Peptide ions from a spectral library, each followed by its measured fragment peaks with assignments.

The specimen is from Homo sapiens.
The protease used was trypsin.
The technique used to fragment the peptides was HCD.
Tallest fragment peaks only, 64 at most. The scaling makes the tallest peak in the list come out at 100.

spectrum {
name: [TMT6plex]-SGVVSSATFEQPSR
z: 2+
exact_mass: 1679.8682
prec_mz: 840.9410
Peak Mass int Annotation
1 110.07 11
2 112.09 6 immonium R-17
3 120.08 25 immonium F
4 136.08 12
5 147.11 7
6 158.09 8 y1-17
7 173.15 6
8 175.12 37 y1
9 175.16 8
10 185.09 6 int. PS
11 188.16 9
12 227.92 13
13 230.17 89 tag ion
14 245.13 11 y2-17
15 249.12 9 int. TF
16 289.21 17 a1
17 317.20 24 b1
18 342.18 42 y3-17
19 359.20 18 y3
20 374.22 40 b2
21 376.28 7
22 400.23 9
23 445.30 38 a3
24 450.75 8
25 452.23 7
26 459.76 6
27 469.25 11 y4-18
28 470.24 8 y4-17
29 473.25 7
30 473.29 48 b3
31 487.26 37 y4
32 572.36 38 b4
33 616.31 7 y5
34 659.39 21 b5
35 708.89 6
36 712.38 6
37 728.42 6 b6-18
38 746.43 22 b6
39 817.46 26 b7
40 818.93 8
41 825.94 8
42 831.94 29 precursor-18^2
43 864.42 9 y7
44 900.50 9 b8-18
45 918.51 32 b8
46 935.46 10 y8
47 1022.49 13 y9
48 1037.59 7 a9
49 1047.57 6 b9-18
50 1065.58 8 b9
51 1109.52 41 y10
52 1166.64 6
53 1194.62 26 b10
54 1208.59 37 y11
55 1211.65 6
56 1322.68 15 b11
57 1364.68 25 y13
58 1380.62 6
59 1451.72 30
60 1505.73 11
61 1506.71 15
62 1507.75 9
63 1522.75 25
64 1523.75 100
}
Est. probability: 0.99

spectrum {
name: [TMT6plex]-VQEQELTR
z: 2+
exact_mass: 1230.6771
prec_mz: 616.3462
Peak Mass int Annotation
1 110.07 5
2 112.09 12 immonium R-17
3 115.09 7
4 116.07 11
5 144.08 6
6 158.09 33 y1-17
7 175.12 100 y1
8 183.11 9
9 188.16 7
10 201.12 5
11 215.14 6 int. LT
12 230.11 9 int. QE-28
13 230.17 88 tag ion
14 240.10 8 int. QE-18
15 241.08 6
16 242.15 6
17 258.11 11 int. QE
18 259.14 14 y2-17
19 271.18 15
20 276.17 7 y2
21 288.20 5
22 301.21 6
23 301.24 35 a1
24 311.17 27
25 329.18 13
26 329.24 47 b1
27 369.14 7
28 372.22 5 y3-17
29 376.28 6
30 381.22 7
31 382.21 9
32 389.25 17 y3
33 399.24 10
34 402.26 8
35 457.30 24 b2
36 500.28 7 y4-18
37 515.34 13
38 517.28 10
39 529.32 5
40 551.79 6
41 558.34 10 a3
42 572.35 15
43 586.34 32 b3
44 598.37 14
45 599.35 11
46 603.37 5
47 607.34 6 precursor-18^2
48 607.83 5 precursor-17^2
49 633.36 6
50 646.35 20 y5
51 686.40 7 a4
52 714.40 31 b4
53 775.40 10 y6
54 815.45 15 a5
55 843.44 60 b5
56 886.43 6 y7-17
57 903.45 32 y7
58 956.53 16 b6
59 1002.52 19
60 1057.54 14
61 1059.54 10
62 1073.56 9
63 1074.56 42
64 1075.56 71
}
Est. probability: 0.99

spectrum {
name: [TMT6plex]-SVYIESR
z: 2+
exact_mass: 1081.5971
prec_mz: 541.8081
Peak Mass int Annotation
1 112.09 19 immonium R-17
2 115.09 13
3 116.07 19
4 120.08 7
5 132.08 10
6 136.08 65 immonium Y
7 147.11 6
8 158.09 45 y1-17
9 167.04 9
10 175.12 100 y1
11 175.16 6
12 176.16 7
13 177.10 62
14 183.15 7
15 188.16 10
16 229.13 8
17 230.17 69 tag ion
18 245.12 14 y2-17
19 245.16 6
20 248.18 6
21 249.16 7
22 262.15 64 y2
23 290.19 27
24 317.20 17 b1
25 331.22 12
26 333.19 10
27 344.21 8
28 376.28 13
29 388.28 8 a2
30 409.22 12
31 416.27 30 b2
32 444.30 11
33 475.34 6
34 507.28 10
35 519.79 6
36 532.80 12 precursor-18^2
37 535.35 6
38 545.35 10
39 551.34 7 a3
40 579.33 57 b3
41 616.35 7
42 617.35 10
43 620.36 6
44 621.37 9
45 635.39 7
46 636.40 8
47 646.40 7
48 667.34 11 y5
49 674.39 43
50 692.42 28 b4
51 750.41 8
52 764.44 7
53 765.44 13
54 766.41 8 y6
55 809.47 7
56 821.46 22 b5
57 837.46 13
58 853.44 27
59 907.45 8
60 908.46 15
61 910.46 10
62 924.47 35
63 925.47 91
64 927.48 51
}
Est. probability: 0.98

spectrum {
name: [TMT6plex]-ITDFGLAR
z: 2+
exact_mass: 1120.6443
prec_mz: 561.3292
Peak Mass int Annotation
1 110.07 15
2 112.09 9 immonium R-17
3 114.07 5
4 115.09 6
5 116.07 7
6 120.08 36 immonium F
7 136.08 88
8 143.12 12
9 147.11 46
10 158.09 24 y1-17
11 173.13 5
12 175.12 72 y1
13 175.16 4
14 188.16 10
15 201.12 4
16 215.14 5
17 227.92 4
18 228.13 9
19 229.13 6 y2-17
20 229.17 4
21 230.17 100 tag ion
22 234.14 5
23 248.18 14
24 260.20 5
25 272.17 5
26 315.26 21 a1
27 317.22 9
28 329.24 7
29 343.25 36 b1
30 376.28 14
31 414.29 21
32 430.29 5
33 442.32 8
34 480.28 11
35 486.29 16
36 489.36 6
37 527.37 14
38 559.33 38 b3
39 563.33 52 y5
40 571.37 12
41 592.23 14
42 618.40 5
43 642.40 90
44 666.33 5
45 669.34 6
46 670.35 8
47 706.40 8 b4
48 740.38 6
49 741.38 8
50 741.47 14
51 763.42 45 b5
52 777.47 6
53 779.41 16 y7
54 780.37 4
55 781.47 6
56 805.46 21
57 848.51 9 a6
58 862.49 58
59 876.50 12 b6
60 892.49 10
61 946.51 5
62 963.52 11
63 964.53 35
64 967.54 15
}
Est. probability: 0.99